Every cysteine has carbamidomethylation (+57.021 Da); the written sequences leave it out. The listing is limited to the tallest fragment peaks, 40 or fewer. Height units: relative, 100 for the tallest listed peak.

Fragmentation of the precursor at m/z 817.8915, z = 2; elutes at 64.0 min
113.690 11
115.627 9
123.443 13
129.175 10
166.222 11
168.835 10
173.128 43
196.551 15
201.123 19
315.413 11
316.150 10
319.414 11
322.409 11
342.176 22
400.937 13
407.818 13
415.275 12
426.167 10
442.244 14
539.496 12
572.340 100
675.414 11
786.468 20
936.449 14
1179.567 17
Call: SLDSDDSETIPSGALK
ID confidence: probable
PTMs: none | Chemical formula: C67H111N17O30 | Intensity explained: 44% | Bond coverage: 4 of 15 | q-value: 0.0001 | Residues the ladder does not order: S1-L2, S4-E8, T9-I10, P11-K16
Interpreted peaks: 173.128 [a2] | 201.123 [b2] | 316.150 [b3] | 572.340 [y6] | 786.468 [y8]

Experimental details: The biological material was derived from Sparus aurata. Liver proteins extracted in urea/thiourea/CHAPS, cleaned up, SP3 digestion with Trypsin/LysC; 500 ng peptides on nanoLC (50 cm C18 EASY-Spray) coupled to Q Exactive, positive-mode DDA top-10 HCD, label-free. Experimental condition: material: liver; trial: net handling; time: 45 days. Proteolytic enzyme: trypsin. Instrument used: Q Exactive.